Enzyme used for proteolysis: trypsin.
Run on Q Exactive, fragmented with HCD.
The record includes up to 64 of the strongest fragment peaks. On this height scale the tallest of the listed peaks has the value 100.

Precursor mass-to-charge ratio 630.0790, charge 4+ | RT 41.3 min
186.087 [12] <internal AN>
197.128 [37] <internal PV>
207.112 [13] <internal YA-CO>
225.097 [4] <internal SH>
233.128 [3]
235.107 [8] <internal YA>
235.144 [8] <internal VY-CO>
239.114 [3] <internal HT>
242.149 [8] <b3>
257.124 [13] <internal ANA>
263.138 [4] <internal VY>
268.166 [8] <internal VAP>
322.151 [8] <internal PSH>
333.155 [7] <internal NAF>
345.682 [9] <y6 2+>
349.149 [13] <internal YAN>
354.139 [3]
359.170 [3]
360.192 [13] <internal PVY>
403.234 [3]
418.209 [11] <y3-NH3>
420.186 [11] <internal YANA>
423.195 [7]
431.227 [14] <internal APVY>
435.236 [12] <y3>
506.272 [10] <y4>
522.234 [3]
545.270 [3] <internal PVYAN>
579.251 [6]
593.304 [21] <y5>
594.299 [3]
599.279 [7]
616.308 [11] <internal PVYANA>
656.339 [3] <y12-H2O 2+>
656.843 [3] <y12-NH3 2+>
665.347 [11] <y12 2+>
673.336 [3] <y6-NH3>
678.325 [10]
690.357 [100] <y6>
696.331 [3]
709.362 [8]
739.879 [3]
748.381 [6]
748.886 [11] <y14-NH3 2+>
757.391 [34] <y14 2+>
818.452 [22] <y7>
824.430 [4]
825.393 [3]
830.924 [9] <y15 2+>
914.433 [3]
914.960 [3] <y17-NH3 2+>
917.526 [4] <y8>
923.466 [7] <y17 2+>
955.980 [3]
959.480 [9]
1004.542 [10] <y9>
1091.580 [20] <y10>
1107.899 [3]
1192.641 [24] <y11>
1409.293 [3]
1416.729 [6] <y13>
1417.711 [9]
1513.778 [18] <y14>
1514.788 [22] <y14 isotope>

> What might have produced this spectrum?
- AVAPVYANAFPSHTSSVKPSAPYR | 0.99

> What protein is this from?
EF-hand domain-containing protein (LMXM_08_29_1170, E9ALV6), residues 221 to 244.